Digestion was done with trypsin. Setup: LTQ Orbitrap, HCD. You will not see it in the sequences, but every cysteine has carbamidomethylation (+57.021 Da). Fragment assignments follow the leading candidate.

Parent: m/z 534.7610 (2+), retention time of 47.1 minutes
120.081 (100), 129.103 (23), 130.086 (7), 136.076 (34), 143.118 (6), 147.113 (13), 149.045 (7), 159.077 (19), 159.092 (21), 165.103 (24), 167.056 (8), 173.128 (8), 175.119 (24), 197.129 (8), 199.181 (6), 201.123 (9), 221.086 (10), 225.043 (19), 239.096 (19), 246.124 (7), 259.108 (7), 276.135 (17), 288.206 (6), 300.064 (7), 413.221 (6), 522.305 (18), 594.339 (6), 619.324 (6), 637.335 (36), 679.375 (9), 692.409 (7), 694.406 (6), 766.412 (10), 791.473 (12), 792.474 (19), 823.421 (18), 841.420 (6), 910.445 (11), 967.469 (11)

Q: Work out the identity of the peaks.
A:
120.081: imm F
159.077: b2
159.092: imm W
175.119: y1
288.206: y2
522.305: y4
619.324: y5-H2O
637.335: y5
823.421: y6
910.445: y7
967.469: y8

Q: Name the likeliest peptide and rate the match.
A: TGSWDSFLR (confident)

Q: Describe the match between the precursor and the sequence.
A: The error is +3.6 ppm, given a calculated m/z of 534.7591.

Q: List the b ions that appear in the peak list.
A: b2.